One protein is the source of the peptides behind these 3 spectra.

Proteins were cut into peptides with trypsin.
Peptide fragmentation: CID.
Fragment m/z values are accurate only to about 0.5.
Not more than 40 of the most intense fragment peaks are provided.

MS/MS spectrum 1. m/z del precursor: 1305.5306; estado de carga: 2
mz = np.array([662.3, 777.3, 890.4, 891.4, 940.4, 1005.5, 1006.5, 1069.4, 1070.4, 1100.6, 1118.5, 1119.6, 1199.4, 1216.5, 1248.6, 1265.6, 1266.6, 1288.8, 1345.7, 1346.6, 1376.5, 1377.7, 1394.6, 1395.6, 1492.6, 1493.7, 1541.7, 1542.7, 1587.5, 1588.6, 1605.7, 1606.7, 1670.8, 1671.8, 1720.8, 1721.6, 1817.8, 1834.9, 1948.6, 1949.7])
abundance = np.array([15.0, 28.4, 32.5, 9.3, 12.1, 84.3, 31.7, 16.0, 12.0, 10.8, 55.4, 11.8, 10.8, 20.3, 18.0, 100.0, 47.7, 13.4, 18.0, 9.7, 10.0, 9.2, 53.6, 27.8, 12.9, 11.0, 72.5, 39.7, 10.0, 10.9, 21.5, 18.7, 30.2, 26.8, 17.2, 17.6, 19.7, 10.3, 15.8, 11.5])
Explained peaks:
662.3 → y6
777.3 → y7
890.4 → y8
891.4 → y8 M+1
940.4 → b8
1005.5 → y9
1006.5 → y9 M+1
1069.4 → b9
1070.4 → b9 M+1
1100.6 → y10-H2O
1118.5 → y10
1119.6 → y10 M+1
1199.4 → b10-NH3
1216.5 → b10
1248.6 → y21^2 or y11-NH3
1265.6 → y11
1266.6 → y11 M+1
1394.6 → y12
1395.6 → y12 M+1
1492.6 → b12
1493.7 → b12 M+1
1541.7 → y13
1542.7 → y13 M+1
1588.6 → b13-NH3
1605.7 → b13
1606.7 → b13 M+1
1670.8 → y14
1671.8 → y14 M+1
1720.8 → b14
1721.6 → b14 M+1
1817.8 → y15
Candidates:
  NFADDDDFEFEFLDLDNDNDGK	99%

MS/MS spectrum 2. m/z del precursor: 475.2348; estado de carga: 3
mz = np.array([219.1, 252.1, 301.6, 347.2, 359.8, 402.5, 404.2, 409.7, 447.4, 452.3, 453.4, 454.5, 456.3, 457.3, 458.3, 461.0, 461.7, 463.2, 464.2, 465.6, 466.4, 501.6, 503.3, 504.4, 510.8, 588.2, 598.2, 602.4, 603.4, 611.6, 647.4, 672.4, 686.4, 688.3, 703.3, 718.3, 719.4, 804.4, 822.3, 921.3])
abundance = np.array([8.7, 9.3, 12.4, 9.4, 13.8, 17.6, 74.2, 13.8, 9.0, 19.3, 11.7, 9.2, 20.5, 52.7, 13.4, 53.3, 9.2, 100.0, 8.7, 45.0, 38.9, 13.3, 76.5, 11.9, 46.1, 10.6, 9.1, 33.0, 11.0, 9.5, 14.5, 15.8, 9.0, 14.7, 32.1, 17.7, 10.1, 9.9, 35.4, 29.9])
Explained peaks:
252.1 → y5^2
347.2 → y3
404.2 → y4
409.7 → y8^2
452.3 → b9-H2O^2
461.0 → b9^2
503.3 → y5
504.4 → y5 M+1
510.8 → b10^2
588.2 → b6-H2O
602.4 → y6
603.4 → y6 M+1
822.3 → b8
921.3 → b9
Candidates:
  SNTDTSSEVVGSLK	99%

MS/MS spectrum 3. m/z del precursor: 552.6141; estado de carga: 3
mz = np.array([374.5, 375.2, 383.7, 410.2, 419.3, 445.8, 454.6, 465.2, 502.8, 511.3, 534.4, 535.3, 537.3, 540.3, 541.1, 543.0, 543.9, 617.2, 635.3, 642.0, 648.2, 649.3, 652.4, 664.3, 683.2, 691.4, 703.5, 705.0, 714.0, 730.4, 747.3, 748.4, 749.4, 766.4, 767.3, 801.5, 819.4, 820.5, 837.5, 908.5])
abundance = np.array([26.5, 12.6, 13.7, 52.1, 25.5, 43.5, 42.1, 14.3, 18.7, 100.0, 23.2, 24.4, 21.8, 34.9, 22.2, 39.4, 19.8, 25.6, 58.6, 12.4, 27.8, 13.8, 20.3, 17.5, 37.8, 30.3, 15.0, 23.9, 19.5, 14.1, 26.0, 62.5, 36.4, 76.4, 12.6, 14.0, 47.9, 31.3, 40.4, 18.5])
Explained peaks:
383.7 → y6^2
410.2 → b8^2
419.3 → y7^2
445.8 → b9^2
454.6 → y8^2
511.3 → y9^2
537.3 → y4
635.3 → b6
642.0 → b12^2
652.4 → y5
691.4 → b13^2
703.5 → y13^2
730.4 → b7-H2O
748.4 → b7
749.4 → b7 M+1
766.4 → y6
767.3 → y6 M+1
819.4 → b8
820.5 → b8 M+1
837.5 → y7
908.5 → y8
Candidates:
  YSVEGVLAANDYVQK	99%

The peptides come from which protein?
Uncharacterized conserved protein YgiM, contains N-terminal SH3 domain, DUF1202 family (SAMN02745229_03133, A0A1M6BDZ8, Butyrivibrio fibrisolvens).

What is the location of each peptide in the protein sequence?
SNTDTSSEVVGSLK (48-61), YSVEGVLAANDYVQK (305-319), NFADDDDFEFEFLDLDNDNDGK (446-467).

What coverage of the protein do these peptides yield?
The peptides include 51 of the 469 residues of the protein (11%).